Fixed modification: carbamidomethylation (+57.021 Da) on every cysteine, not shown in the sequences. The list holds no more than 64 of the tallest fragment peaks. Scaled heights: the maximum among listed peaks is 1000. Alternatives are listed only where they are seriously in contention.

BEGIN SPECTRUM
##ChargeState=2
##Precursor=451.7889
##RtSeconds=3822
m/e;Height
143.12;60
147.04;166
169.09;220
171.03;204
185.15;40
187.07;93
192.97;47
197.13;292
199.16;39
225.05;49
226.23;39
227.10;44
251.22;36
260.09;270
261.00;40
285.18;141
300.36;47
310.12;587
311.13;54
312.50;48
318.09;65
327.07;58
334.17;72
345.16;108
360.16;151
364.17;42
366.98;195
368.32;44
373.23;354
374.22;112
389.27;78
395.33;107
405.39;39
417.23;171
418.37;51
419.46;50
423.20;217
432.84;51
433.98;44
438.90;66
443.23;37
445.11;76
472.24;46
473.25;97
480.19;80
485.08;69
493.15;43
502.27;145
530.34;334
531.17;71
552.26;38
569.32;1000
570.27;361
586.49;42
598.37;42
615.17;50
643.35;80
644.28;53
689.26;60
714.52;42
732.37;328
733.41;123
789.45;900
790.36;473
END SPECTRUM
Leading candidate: IGYPVILK (99%)
Mods: none
Calculated mass: 901.5637 Da
Error: -0.5 ppm
Share of listed intensity explained: 61%
Bond coverage: 7 of 7
Measured neutral mass: 901.563 Da
Assigned peaks: {"147.04": "y1+", "260.09": "y2+", "373.23": "y3+", "472.24": "y4+", "569.32": "y5+", "285.18": "y5++", "732.37": "y6+", "366.98": "y6++", "789.45": "y7+", "395.33": "y7++", "171.03": "b2+", "334.17": "b3+", "530.34": "b5+", "643.35": "b6+", "552.26": "y5-NH3+", "143.12": "a2+", "502.27": "a5+", "374.22": "y3+ isotope", "531.17": "b5+ isotope", "570.27": "y5+ isotope", "733.41": "y6+ isotope", "790.36": "y7+ isotope"}

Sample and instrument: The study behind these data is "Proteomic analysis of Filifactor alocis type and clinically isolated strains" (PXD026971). Sample source (organism): Filifactor alocis. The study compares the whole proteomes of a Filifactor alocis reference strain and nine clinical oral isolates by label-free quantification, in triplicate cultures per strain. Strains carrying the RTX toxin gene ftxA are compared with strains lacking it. The sample: material: cells; medium: fastidious anaerobe agar; time: 3 days; extract: tryptic digest (PreOmics iST). Enzymatic digestion was performed using trypsin. Fragment spectra were generated by HCD and measured on Orbitrap Fusion. Fragments were measured at unit resolution, so match them within 0.5 m/z.